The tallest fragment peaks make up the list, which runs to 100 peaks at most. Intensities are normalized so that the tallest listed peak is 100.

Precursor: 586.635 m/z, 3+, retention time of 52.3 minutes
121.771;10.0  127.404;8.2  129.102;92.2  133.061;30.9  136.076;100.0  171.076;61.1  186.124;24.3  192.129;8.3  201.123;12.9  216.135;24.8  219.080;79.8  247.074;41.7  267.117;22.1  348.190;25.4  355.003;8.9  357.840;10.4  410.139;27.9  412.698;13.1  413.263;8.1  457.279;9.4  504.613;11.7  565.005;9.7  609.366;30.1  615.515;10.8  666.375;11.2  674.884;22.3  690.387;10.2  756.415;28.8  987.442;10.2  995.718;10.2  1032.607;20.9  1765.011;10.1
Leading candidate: DMYMGKTTKLQLSKN, 90%
Modifications: none | Calculated mass: 1756.8852 Da | Intensity explained: 62% | Backbone bonds with an ion: 6 of 14 | Protein match: DnaJ homolog subfamily A member 2-like (LOC113501015, A0A7E5WAV9) | Location: 120-134 | Species: Trichoplusia ni
Fragment assignments:
y1	133.061
imm(Y)	136.076
GK internal	186.124
LS internal	201.123
SK internal	216.135
a2	219.080
b2	247.074
y3	348.190
b3	410.139
y8-H2O++	457.279
y13+++	504.613
y11++	609.366
y12-NH3++	666.375
y12++	674.884
y13++	756.415
y9	1032.607

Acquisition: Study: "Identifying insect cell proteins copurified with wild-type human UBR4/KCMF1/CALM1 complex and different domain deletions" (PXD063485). Sample organism: Trichoplusia ni. Protease for the digest: Asp-N. The spectra come from Orbitrap Exploris 480, and fragmentation was by HCD.